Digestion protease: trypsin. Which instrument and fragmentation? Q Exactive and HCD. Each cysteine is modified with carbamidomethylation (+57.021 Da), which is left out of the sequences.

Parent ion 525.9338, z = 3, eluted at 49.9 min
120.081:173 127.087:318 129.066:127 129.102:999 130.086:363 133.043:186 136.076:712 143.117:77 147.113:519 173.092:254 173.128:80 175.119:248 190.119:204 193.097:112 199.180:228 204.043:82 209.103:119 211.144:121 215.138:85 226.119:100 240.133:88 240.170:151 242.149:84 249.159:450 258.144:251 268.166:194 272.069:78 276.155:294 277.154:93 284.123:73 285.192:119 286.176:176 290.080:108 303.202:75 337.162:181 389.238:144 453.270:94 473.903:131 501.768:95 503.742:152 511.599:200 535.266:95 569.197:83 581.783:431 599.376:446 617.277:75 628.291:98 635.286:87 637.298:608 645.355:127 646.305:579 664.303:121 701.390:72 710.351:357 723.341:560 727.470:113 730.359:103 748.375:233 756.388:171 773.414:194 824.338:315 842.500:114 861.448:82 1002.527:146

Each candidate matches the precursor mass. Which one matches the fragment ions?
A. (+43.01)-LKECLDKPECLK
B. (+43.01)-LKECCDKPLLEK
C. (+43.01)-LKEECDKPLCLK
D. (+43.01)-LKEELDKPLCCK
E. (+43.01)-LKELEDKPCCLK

B, which is (+43.01)-LKECCDKPLLEK. b and y ions matched in the spectrum: 7 for A, 12 for B, 5 for C, 5 for D and 5 for E.

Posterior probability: 85%
Identified fragments: {"y1": 147.113, "y2": 276.155, "y3": 389.238, "y5": 599.376, "y6": 727.470, "y7": 842.500, "y8": 1002.527, "y8 2+": 501.768, "y9 2+": 581.783, "y10 2+": 646.305, "y11 2+": 710.351, "y11 3+": 473.903, "b2": 285.192, "y1-NH3": 130.086, "y2-H2O": 258.144, "y10-H2O 2+": 637.298, "b2-NH3": 268.166, "a1": 129.102, "internal PL": 211.144, "internal EC-H2O": 272.069, "internal EC": 290.080, "internal PLLE": 453.270, "Imm-C(cam)": 133.043}